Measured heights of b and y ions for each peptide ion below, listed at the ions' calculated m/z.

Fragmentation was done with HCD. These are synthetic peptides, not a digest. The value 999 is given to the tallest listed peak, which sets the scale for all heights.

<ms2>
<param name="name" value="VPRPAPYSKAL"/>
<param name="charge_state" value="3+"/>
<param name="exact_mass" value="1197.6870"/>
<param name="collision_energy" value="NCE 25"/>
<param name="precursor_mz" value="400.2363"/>
<peak_mz>132.102 203.139 261.163 309.690 331.234 339.695 353.230 418.266 501.790 521.319 550.317 581.329 678.382 846.472</peak_mz>
<ab>40 30 50 20 30 150 10 100 40 330 999 100 60 20</ab>
<label>"y1" "y2" "b5 2+" "b6 2+" "y3" "y6 2+" "b3" "y4" "y9 2+" "b5" "y10 2+" "y5" "y6" "y8"</label>
</ms2>

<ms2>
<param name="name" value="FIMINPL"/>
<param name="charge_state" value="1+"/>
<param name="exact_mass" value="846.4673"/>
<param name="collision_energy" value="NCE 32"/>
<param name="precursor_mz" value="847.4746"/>
<peak_mz>229.155 261.160 343.198 392.200 505.284 619.327</peak_mz>
<ab>679 999 250 699 100 50</ab>
<label>"y2" "b2" "y3" "b3" "b4" "b5"</label>
</ms2>

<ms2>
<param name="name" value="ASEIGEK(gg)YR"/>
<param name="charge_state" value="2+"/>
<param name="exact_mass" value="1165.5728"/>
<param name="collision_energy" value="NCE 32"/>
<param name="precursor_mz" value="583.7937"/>
<peak_mz>159.076 175.119 288.119 338.182 383.696 401.203 440.238 548.275 580.320 709.363 766.384 879.468 1008.511 1095.543</peak_mz>
<ab>80 60 160 70 20 20 90 20 130 130 999 330 120 20</ab>
<label>"b2" "y1" "b3" "y2" "y5 2+" "b4" "y6 2+" "y8 2+" "y3" "y4" "y5" "y6" "y7" "y8"</label>
</ms2>

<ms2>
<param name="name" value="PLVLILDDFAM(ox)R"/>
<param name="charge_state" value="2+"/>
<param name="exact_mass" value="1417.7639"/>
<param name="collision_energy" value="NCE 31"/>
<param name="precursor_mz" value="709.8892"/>
<peak_mz>175.119 211.144 310.213 423.297 536.381 540.260 649.465 655.287 770.314 883.398 996.482 1109.566 1208.634 1321.718</peak_mz>
<ab>30 999 979 639 220 100 30 150 280 609 440 470 270 60</ab>
<label>"y1" "b2" "b3" "b4" "b5" "y4" "b6" "y5" "y6" "y7" "y8" "y9" "y10" "y11"</label>
</ms2>

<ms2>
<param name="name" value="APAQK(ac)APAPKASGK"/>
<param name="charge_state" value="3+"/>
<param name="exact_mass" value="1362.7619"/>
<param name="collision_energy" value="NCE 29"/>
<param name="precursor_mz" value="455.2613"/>
<peak_mz>147.113 169.097 204.134 240.134 269.653 291.166 294.179 305.171 353.698 362.203 368.193 378.224 413.743 490.298 498.795 538.298 562.825 580.825 587.351 598.343 609.336 646.870 658.388 706.388 755.441 777.425 826.478 996.584</peak_mz>
<ab>113 434 38 94 207 75 283 94 75 170 75 245 94 94 264 490 226 75 961 528 453 207 132 75 999 57 245 94</ab>
<label>"y1" "b2" "y2" "b3" "b5 2+" "y3" "y6 2+" "b6 2+" "b7 2+" "y4" "b4" "y8 2+" "y9 2+" "y5" "y10 2+" "b5" "y11 2+" "b12 2+" "y6" "y12 2+" "b6" "y13 2+" "y7" "b7" "y8" "b8" "y9" "y10"</label>
</ms2>

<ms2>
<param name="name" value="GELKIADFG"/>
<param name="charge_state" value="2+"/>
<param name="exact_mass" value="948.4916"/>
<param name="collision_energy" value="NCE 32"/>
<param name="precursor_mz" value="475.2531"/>
<peak_mz>187.071 223.108 300.155 338.135 428.250 522.256 541.334 612.372 650.351 727.398 763.435 874.467</peak_mz>
<ab>370 360 200 30 310 40 549 150 170 999 230 30</ab>
<label>"b2" "y2" "b3" "y3" "b4" "y5" "b5" "b6" "y6" "b7" "y7" "b8"</label>
</ms2>

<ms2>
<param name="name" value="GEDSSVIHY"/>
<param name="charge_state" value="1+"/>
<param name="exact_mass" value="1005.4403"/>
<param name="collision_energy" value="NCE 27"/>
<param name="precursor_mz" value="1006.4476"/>
<peak_mz>187.071 302.098 319.140 432.224 476.162 531.293 575.231 618.325 688.315 705.357 820.384 825.374</peak_mz>
<ab>10 20 999 350 50 60 150 30 90 130 60 410</ab>
<label>"b2" "b3" "y2" "y3" "b5" "y4" "b6" "y5" "b7" "y6" "y7" "b8"</label>
</ms2>

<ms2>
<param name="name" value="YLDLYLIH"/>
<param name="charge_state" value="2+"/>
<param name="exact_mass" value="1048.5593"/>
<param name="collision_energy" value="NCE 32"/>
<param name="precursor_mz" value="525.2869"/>
<peak_mz>156.077 269.161 277.155 382.245 392.182 505.266 545.308 773.419</peak_mz>
<ab>699 500 300 150 999 470 210 519</ab>
<label>"y1" "y2" "b2" "y3" "b3" "b4" "y4" "y6"</label>
</ms2>

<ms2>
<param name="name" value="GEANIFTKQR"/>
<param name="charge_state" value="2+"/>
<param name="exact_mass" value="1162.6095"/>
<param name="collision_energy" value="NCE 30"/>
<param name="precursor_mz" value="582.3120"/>
<peak_mz>175.119 187.071 258.108 303.178 340.198 372.151 396.740 431.272 453.761 485.235 489.280 532.320 553.801 679.389 792.473 906.516 977.553</peak_mz>
<ab>100 390 130 130 30 180 70 100 160 90 410 300 40 999 270 230 170</ab>
<label>"y1" "b2" "b3" "y2" "y5 2+" "b4" "y6 2+" "y3" "y7 2+" "b5" "y8 2+" "y4" "y9 2+" "y5" "y6" "y7" "y8"</label>
</ms2>

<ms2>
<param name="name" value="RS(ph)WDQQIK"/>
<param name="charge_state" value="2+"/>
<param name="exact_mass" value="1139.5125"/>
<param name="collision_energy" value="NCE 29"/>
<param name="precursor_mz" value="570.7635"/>
<peak_mz>147.113 260.197 324.107 377.139 388.255 441.169 516.314 625.213 753.272 817.420 881.330 994.414</peak_mz>
<ab>869 450 200 280 110 130 430 539 360 190 999 410</ab>
<label>"y1" "y2" "b2" "b5 2+" "y3" "b6 2+" "y4" "b4" "b5" "y6" "b6" "b7"</label>
</ms2>

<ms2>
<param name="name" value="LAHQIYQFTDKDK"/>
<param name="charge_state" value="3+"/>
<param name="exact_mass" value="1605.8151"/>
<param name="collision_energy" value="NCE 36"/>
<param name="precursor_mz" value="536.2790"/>
<peak_mz>147.113 185.128 195.621 262.140 303.658 322.187 363.700 377.193 390.235 427.730 450.246 505.262 522.753 563.330 606.309 643.325 673.349 711.854 726.393 753.378 854.452 881.436 1044.500 1157.584</peak_mz>
<ab>210 50 20 400 80 410 20 20 470 10 999 410 20 889 789 10 50 30 300 709 100 80 110 50</ab>
<label>"y1" "b2" "y3 2+" "y2" "y5 2+" "b3" "b6 2+" "y6 2+" "y3" "b7 2+" "b4" "y4" "y8 2+" "b5" "y5" "y10 2+" "b11 2+" "y11 2+" "b6" "y6" "b7" "y7" "y8" "y9"</label>
</ms2>

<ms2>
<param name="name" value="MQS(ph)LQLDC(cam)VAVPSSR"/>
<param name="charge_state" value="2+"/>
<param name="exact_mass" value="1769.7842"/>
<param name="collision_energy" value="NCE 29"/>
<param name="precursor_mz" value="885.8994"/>
<peak_mz>175.119 260.106 427.105 446.236 545.304 616.341 668.247 715.410 875.440 990.467 1103.551 1231.610 1344.694</peak_mz>
<ab>20 70 20 999 140 170 50 50 110 180 230 120 40</ab>
<label>"y1" "b2" "b3" "y4" "y5" "y6" "b5" "y7" "y8" "y9" "y10" "y11" "y12"</label>
</ms2>